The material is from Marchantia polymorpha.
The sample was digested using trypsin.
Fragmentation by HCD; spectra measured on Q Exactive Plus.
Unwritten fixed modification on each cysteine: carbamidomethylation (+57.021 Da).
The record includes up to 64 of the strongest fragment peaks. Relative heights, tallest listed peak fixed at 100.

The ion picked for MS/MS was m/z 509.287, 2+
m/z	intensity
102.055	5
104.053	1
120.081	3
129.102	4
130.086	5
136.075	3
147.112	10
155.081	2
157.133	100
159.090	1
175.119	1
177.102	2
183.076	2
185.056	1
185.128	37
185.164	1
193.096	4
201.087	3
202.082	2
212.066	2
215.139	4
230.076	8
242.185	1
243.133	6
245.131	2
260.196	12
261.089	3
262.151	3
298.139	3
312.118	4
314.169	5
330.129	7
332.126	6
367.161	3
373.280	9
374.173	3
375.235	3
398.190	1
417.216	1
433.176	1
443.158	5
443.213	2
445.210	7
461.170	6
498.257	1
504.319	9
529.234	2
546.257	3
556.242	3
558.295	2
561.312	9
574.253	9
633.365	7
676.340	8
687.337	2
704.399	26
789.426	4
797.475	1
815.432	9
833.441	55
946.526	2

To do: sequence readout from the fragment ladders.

The uncharged mass of the precursor at m/z 509.287 (2+) is 1016.559 Da.

Start at 19.018 (water plus a proton) and follow the y series from the C-terminus:
y1 147.112: +128.094 = K
y2 260.196: +113.084 = L/I
y3 373.280: +113.084 = L/I
y4 504.319: +131.039 = M
y5 633.365: +129.046 = E
y6 704.399: +71.034 = A
y7 833.441: +129.042 = E
y8 946.526: +113.085 = L/I
Gap from the last y ion to MH+: 71.04 = A

The b ions, taken from the N-terminus, build up from a proton (1.007):
b2 185.128: +184.121 = a gap (could be A + L/I, in either order)
b3 314.169: +129.041 = E

Peptide: ALEAEMLLK | calculated mass: 1016.558 Da. Telling L from I takes more than these masses.

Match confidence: 0.99
Fragment matches: 157.133 = a2, 833.441 = y7, 185.128 = b2, 704.399 = y6, 260.196 = y2, 147.112 = y1, 504.319 = y4, 373.280 = y3, 815.432 = y7-18, 633.365 = y5, 330.129 = int. EAE, 445.210 = int. AEML, 461.170 = int. EAEM, 332.126 = int. AEM, 243.133 = int. LE, 130.086 = y1-17, 102.055 = E immonium, 314.169 = b3, 312.118 = int. EAE-18, 129.102 = y1-18, 215.139 = int. LE-28, 201.087 = int. EA, 261.089 = int. EM, 374.173 = int. EML, 245.131 = int. ML, 946.526 = y8, 443.213 = int. LEAE, 183.076 = int. EA-18, 242.185 = y2-18, 104.053 = M immonium
Looks chimeric with: DNLDWLSR [z=2] - 175.119 = y1, 230.076 = b2, 262.151 = y2, 375.235 = y3, 561.312 = y4, 676.340 = y5, 789.426 = y6